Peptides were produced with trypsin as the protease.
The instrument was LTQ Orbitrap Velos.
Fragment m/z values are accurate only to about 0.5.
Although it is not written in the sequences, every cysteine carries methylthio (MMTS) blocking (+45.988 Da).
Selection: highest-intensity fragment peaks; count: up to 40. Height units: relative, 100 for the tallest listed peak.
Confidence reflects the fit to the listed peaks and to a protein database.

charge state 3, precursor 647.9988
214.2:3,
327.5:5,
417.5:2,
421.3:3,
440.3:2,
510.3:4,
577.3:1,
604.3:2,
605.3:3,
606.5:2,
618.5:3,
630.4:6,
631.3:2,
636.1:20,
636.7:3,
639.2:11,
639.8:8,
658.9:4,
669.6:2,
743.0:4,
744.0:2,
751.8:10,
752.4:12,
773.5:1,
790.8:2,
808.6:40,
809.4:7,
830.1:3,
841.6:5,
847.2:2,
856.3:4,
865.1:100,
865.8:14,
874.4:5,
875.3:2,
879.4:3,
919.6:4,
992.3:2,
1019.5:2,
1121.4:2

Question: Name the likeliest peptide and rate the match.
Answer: NVIIWGNHSSTQFPDVK
Match probability: 99%

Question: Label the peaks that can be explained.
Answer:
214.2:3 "b2",
327.5:5 "b3",
417.5:2 "n/a",
421.3:3 "n/a",
440.3:2 "n/a",
510.3:4 "n/a",
577.3:1 "n/a",
604.3:2 "n/a",
605.3:3 "n/a",
606.5:2 "n/a",
618.5:3 "n/a",
630.4:6 "y11++",
631.3:2 "n/a",
636.1:20 "n/a",
636.7:3 "n/a",
639.2:11 "n/a",
639.8:8 "n/a",
658.9:4 "y12++",
669.6:2 "n/a",
743.0:4 "n/a",
744.0:2 "n/a",
751.8:10 "y13++",
752.4:12 "n/a",
773.5:1 "n/a",
790.8:2 "n/a",
808.6:40 "y14++",
809.4:7 "n/a",
830.1:3 "n/a",
841.6:5 "n/a",
847.2:2 "n/a",
856.3:4 "n/a",
865.1:100 "y15++",
865.8:14 "n/a",
874.4:5 "n/a",
875.3:2 "n/a",
879.4:3 "n/a",
919.6:4 "n/a",
992.3:2 "n/a",
1019.5:2 "n/a",
1121.4:2 "n/a"

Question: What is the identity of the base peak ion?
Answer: You are looking at y15++ at m/z 865.1, which corresponds to the last 15 residues (IIWGNHSSTQFPDVK), charge 2+.

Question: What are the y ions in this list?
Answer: y11, y12, y13, y14 and y15.

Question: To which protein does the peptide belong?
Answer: Malate dehydrogenase (BEMITA_LOCUS5247, A0A7S5HG12), residues 180 to 196.